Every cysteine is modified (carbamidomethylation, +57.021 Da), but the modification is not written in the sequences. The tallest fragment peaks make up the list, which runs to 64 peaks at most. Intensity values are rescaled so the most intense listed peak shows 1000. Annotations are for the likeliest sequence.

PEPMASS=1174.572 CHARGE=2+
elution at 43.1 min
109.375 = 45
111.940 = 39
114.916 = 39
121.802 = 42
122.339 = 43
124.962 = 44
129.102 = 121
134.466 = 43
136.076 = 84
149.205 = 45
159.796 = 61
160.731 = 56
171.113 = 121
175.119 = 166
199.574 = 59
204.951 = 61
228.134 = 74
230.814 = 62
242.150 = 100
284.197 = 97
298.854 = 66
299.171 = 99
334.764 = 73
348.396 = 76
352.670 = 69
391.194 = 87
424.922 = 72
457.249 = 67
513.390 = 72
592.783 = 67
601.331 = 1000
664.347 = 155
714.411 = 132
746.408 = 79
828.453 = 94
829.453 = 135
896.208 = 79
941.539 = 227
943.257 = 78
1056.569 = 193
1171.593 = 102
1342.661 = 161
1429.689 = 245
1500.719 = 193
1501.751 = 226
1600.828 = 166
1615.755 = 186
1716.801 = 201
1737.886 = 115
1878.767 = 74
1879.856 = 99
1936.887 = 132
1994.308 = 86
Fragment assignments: 175.119 y1 +R, 391.194 y3 +SE, 601.331 y5 +PL, 714.411 y6 +I, 828.453 y7 +N, 941.539 y8 +I, 1056.569 y9 +D, 1171.593 y10 +D, 1342.661 y12 +GN, 1429.689 y13 +S, 1500.719 y14 +A, 1615.755 y15 +D, 1716.801 y16 +T, 1879.856 y17 +Y, 1936.887 y18 +G, 171.113 b2 +VA, 284.197 b3 +I, 228.134 internal IN, 242.150 internal IQ, 299.171 internal IQG, 136.076 Imm-Y
Proposed peptides: {"VAIQGYTDASGNDDINIPLSER": "near certain"}
Mods: none | Theoretical neutral mass: 2347.1292 Da | Intensity explained: 60% | Cleavages seen: 17 of 21 | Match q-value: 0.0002 | Measured neutral mass: 2347.129 Da | Peptide ends: one end was not made by the enzyme | Order not shown by the fragments: V1-A2, G11-N12, P18-L19, S20-E21

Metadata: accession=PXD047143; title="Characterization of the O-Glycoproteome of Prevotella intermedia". The material is from Prevotella intermedia ATCC 25611 = DSM 20706. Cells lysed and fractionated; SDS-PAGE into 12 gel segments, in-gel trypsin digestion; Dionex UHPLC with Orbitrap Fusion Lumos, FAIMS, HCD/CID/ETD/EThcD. Sample conditions: strain: ATCC 25611. The proteins had been digested by trypsin. Which instrument? Orbitrap Fusion Lumos.